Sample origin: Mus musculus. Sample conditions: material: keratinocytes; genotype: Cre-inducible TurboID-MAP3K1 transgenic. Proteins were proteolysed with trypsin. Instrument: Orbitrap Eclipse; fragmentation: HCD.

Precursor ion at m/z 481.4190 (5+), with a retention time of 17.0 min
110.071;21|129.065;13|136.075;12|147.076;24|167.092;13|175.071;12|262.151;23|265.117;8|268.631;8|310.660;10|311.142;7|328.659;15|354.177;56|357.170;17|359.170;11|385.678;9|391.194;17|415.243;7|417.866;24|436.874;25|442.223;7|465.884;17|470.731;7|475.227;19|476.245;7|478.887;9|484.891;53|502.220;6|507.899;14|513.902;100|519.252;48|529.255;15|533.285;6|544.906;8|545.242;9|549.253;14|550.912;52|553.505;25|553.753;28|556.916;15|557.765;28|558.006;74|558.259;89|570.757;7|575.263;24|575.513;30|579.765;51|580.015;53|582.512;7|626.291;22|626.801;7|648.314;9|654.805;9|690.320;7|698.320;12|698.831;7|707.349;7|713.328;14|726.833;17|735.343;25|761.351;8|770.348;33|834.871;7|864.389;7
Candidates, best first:
- SSSRGPYESGSGHSSGLGH(+57.02)QESR, 0.45
- SSSRGPYESGSGH(+57.02)SSGLGHQESR, 0.40
Protein match: Hornerin (HRNR, Q86YZ3)
Species: Homo sapiens
Marked peaks (top candidate): 110.07 [imm. H] | 136.08 [imm. Y] | 147.08 [a2] | 175.07 [b2] | 262.15 [y2] | 357.17 [y5++] | 359.17 [b7-H2O++] | 385.68 [y6++] | 391.19 [y3] | 417.87 [y11+++] | 436.87 [y12+++] | 442.22 [y7++] | 465.88 [y13+++] | 470.73 [y8++] | 475.23 [b5] | 484.89 [y14+++] | 502.22 [y4-NH3] | 513.90 [y15+++] | 519.25 [y4] | 545.24 [b17+++] | 549.25 [y10-NH3++] | 556.92 [y16+++] | 557.77 [y10++] | 626.29 [y11++] | 654.81 [y12++] | 698.32 [y13++] | 707.35 [a7] | 713.33 [y5] | 726.83 [y14++] | 735.34 [b7] | 761.35 [y15-H2O++] | 770.35 [y6] | 834.87 [y16++] | 864.39 [b8]